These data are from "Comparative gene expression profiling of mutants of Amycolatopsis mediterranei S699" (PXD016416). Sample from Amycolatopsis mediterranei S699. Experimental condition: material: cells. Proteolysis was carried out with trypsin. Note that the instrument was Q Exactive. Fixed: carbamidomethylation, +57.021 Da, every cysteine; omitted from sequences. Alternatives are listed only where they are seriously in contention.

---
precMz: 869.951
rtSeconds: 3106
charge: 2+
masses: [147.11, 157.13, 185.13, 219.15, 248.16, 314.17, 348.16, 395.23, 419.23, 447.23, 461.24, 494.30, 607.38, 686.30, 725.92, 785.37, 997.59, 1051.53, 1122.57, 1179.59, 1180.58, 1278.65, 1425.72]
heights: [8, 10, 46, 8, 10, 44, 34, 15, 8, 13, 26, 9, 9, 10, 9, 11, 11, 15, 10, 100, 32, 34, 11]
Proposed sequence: IAEFVGADAEELVFTK
Estimated confidence: 0.99
Lower-ranked matches: none in contention
Modifications: none
Molecular formula: C80H123N17O26
Calculated monoisotopic mass: 1737.8825 Da
Intensity explained: 81%
Cleavages seen: 11 of 15
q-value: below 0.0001
Species: Amycolatopsis mediterranei
Fragment ions: 147.11 is y1; 248.16 is y2; 395.23 is y3; 494.30 is y4; 607.38 is y5; 1051.53 is y9; 1122.57 is y10; 1179.59 is y11; 1278.65 is y12; 1425.72 is y13; 185.13 is b2; 314.17 is b3; 461.24 is b4; 157.13 is a2; 348.16 is int(AEF); 447.23 is int(AEFV)